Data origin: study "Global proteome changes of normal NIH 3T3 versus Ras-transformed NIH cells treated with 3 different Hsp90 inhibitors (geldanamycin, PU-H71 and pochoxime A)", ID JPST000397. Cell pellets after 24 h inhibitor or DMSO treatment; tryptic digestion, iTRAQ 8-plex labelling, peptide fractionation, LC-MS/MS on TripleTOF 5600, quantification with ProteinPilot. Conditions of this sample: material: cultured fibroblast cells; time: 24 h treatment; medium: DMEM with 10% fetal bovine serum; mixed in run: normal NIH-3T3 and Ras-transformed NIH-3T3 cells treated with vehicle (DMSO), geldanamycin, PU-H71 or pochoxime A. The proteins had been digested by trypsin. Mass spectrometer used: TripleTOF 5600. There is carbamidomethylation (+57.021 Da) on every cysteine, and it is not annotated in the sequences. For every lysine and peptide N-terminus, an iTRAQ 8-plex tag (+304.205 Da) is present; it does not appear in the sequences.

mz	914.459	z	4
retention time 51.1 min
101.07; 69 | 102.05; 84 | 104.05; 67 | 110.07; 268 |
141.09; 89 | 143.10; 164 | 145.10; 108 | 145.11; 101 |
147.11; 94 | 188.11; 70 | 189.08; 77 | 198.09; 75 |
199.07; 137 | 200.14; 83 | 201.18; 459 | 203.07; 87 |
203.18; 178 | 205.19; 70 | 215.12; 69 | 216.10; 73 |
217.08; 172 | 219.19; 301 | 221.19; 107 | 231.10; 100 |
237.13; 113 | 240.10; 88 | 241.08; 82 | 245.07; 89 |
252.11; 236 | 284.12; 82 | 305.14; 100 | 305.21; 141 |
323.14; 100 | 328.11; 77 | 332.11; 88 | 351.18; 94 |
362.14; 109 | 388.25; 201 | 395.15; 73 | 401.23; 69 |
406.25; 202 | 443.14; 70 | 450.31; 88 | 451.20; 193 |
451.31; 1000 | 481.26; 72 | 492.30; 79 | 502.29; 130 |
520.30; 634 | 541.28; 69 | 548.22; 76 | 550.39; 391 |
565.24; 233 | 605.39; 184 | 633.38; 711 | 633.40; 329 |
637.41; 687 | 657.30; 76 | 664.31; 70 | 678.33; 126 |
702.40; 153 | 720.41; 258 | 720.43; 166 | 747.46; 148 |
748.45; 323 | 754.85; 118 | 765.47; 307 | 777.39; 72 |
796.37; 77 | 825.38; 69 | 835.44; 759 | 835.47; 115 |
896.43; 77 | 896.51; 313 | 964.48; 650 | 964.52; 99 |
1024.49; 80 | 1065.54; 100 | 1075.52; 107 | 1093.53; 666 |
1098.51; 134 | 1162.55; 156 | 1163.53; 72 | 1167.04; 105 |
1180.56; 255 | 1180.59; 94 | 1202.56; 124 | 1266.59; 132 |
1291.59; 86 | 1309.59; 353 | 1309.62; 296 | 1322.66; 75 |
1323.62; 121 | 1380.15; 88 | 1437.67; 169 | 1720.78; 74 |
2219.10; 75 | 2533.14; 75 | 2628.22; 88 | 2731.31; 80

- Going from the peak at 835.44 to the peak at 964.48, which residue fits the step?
  The match is glutamate (E): gap 129.04, residue mass 129.04.

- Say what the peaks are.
  451.31 -> y1 +K; 550.39 -> y2 +V; 637.41 -> y3 +S; 765.47 -> y4 +Q; 896.51 -> y5 +M; 406.25 -> b1 +T; 520.30 -> b2 +N; 633.38 -> b3 +I; 720.43 -> b4 +S; 835.44 -> b5 +D; 964.48 -> b6 +E; 1093.53 -> b7 +E; 1180.56 -> b8 +S; 1309.62 -> b9 +E; 1437.67 -> b10 +Q; 1167.04 -> b18++; 1202.56 -> b19++ +A; 1266.59 -> b20++ +Q; 1323.62 -> b21++ +N; 1380.15 -> b22++ +L; 747.46 -> y4-H2O; 748.45 -> y4-NH3; 1065.54 -> y16-NH3++; 502.29 -> b2-H2O; 702.40 -> b4-H2O; 1075.52 -> b7-H2O; 1162.55 -> b8-H2O; 1163.53 -> b8-NH3; 1291.59 -> b9-H2O; 1720.78 -> b13-H2O; 2628.22 -> b21-H2O; 492.30 -> a2; 605.39 -> a3; 198.09 -> internal QS-H2O; 199.07 -> internal ES-H2O; 203.07 -> internal SD; 216.10 -> internal QS; 217.08 -> internal ES; 231.10 -> internal TE; 237.13 -> internal VH; 245.07 -> internal DE; 252.11 -> internal HN; 323.14 -> internal HNA; 332.11 -> internal SDE; 351.18 -> internal VHN; 362.14 -> internal TEM; 451.20 -> internal HNAQ; 481.26 -> internal MLVH; 101.07 -> Q immonium; 102.05 -> E immonium; 104.05 -> M immonium; 110.07 -> H immonium; 305.21 -> whole tag

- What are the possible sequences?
  TNISDEESEQATEMLVHNAQNLMQSVK [firm]

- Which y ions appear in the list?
  y1, y2, y3, y4 and y5.